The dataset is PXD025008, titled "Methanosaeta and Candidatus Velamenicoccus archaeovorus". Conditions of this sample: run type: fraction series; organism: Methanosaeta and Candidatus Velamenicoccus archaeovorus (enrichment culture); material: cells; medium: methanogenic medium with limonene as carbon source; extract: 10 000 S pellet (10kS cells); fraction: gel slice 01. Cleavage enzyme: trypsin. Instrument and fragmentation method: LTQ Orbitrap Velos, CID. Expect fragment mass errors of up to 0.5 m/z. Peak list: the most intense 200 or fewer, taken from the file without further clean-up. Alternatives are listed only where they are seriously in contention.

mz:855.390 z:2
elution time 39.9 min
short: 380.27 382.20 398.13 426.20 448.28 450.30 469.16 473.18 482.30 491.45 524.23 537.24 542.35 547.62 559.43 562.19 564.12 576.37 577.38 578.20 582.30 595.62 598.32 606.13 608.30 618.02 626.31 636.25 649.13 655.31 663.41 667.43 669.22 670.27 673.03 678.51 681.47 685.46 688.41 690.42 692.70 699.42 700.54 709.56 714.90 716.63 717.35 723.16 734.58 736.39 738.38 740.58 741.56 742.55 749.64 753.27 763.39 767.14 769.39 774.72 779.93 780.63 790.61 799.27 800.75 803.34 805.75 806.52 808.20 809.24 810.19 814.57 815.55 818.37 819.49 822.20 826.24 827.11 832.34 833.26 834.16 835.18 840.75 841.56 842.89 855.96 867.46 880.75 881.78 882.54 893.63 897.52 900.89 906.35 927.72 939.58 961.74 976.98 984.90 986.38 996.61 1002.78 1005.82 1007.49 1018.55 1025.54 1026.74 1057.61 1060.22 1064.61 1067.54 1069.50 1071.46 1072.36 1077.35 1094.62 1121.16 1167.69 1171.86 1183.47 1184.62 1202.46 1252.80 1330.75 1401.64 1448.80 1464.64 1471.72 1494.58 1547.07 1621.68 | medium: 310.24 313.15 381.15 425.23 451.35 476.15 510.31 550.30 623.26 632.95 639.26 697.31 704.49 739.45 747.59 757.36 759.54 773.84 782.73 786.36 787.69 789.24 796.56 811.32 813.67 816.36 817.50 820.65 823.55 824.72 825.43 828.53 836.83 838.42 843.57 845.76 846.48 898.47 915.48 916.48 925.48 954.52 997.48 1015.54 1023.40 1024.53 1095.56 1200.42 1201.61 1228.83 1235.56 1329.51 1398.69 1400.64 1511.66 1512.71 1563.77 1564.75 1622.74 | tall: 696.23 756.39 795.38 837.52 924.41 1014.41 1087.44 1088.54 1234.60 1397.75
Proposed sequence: VVNYM[+15.9949]YEVGEEAYK
Confidence in the match: 99%
PTMs: oxidation on M5
Formula: C77H112N16O26S
Calculated monoisotopic mass: 1708.7654 Da
Cleavages seen: 12 of 13
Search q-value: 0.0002
Order not fixed by the main ion series: none
Assignments:
ion	m/z
y2	310.24
y3	381.15
y4	510.31
y5	639.26
y6	696.23
y7	795.38
y8	924.41
y9	1087.44
y10	1234.60
y11	1397.75
y12	1511.66
y12 2+	756.39
b3	313.15
b4	476.15
b5	623.26
b6	786.36
b7	915.48
b8	1014.41
b9	1071.46
b10	1200.42
b11	1329.51
b12	1400.64
b13	1563.77
y9-H2O	1069.50
b6-NH3	769.39
b7-NH3	898.47
b8-NH3	997.48
b10-NH3	1183.47
a4	448.28
precursor-H2O 2+	846.48
y6 iso1	697.31
y7 iso1	796.56
b7 iso1	916.48
y8 iso1	925.48
b8 iso1	1015.54
b9 iso1	1072.36
y9 iso1	1088.54
b10-NH3 iso1	1184.62
b10 iso1	1201.61
y10 iso1	1235.56
y11 iso1	1398.69
b12 iso1	1401.64
y12 iso1	1512.71
b13 iso1	1564.75